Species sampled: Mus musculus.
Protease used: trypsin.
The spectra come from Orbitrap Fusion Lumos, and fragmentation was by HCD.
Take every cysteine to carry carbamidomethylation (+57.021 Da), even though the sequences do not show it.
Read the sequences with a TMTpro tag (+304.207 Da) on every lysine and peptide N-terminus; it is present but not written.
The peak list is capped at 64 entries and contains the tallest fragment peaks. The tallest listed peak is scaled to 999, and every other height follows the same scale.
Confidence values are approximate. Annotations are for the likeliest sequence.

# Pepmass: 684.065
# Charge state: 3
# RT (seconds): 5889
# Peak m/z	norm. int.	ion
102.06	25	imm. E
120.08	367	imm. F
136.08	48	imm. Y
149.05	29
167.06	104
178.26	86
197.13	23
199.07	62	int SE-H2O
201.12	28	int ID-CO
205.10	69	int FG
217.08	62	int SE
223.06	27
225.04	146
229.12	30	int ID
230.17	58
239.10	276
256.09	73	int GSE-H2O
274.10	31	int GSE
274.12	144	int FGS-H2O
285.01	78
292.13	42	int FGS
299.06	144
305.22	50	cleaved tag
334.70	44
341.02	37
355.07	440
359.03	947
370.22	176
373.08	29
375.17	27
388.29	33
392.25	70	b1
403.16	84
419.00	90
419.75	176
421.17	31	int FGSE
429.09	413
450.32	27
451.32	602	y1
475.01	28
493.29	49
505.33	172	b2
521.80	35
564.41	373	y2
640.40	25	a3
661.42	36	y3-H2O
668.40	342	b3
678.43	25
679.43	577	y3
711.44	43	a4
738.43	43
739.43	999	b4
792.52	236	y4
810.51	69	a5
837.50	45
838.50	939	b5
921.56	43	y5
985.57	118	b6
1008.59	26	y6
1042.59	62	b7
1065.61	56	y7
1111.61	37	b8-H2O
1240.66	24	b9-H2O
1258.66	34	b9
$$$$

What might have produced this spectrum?
SIYAVFGSEIDLK
Est. probability: 99%
Next best: n/a

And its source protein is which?
Platelet glycoprotein 4 (Cd36, Q08857), residues 274 to 286.

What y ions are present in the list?
y1, y2, y3, y4, y5, y6 and y7.

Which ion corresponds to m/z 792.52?
m/z 792.52 is assigned as y4, that is, the last 4 residues (IDLK), charge 1+.

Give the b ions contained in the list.
b1, b2, b3, b4, b5, b6, b7 and b9.